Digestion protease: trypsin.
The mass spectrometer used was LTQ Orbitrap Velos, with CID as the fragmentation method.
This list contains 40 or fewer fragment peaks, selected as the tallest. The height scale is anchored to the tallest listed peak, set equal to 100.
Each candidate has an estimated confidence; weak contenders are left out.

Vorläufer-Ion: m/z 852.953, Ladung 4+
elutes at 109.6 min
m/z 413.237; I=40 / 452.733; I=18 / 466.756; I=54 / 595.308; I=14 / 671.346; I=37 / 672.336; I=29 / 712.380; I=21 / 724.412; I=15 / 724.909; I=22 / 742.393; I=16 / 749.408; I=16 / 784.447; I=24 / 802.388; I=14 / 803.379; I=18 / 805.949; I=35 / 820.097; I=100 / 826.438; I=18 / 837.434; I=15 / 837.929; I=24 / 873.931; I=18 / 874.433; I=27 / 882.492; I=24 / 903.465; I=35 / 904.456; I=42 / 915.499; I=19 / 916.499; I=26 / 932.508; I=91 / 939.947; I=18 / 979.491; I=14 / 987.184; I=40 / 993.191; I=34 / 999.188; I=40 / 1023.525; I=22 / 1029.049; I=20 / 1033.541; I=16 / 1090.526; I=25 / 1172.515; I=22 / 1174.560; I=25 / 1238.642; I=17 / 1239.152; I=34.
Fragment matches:
413.237 b4
466.756 y8^2+
932.508 y8
999.188 y28^3+
1033.541 y9
1238.642 b24^2+
1239.152 b24^2+ M+1
Candidate peptides:
1) ADLIPFNGLVYAESLKGSIGDLTTPPYDIISK via the M+1 peak | toss-up